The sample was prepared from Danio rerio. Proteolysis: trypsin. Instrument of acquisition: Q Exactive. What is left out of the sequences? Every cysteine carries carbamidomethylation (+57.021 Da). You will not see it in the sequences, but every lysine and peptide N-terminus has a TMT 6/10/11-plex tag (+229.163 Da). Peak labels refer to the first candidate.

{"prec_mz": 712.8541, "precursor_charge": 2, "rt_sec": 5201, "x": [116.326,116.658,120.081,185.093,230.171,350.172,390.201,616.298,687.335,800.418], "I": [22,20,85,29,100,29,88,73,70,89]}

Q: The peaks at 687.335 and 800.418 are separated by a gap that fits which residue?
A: Observed difference: 113.083. Matching residue: leucine or isoleucine (L/I). Residue mass: 113.084.

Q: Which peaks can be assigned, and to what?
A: 230.171 is intact tag, 800.418 is b5, 390.201 is b1, 120.081 is Imm-F, 616.298 is b3, 687.335 is b4, 350.172 is y3, 185.093 is int(PS)

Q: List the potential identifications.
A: CPEALFQPSF
Certainty: high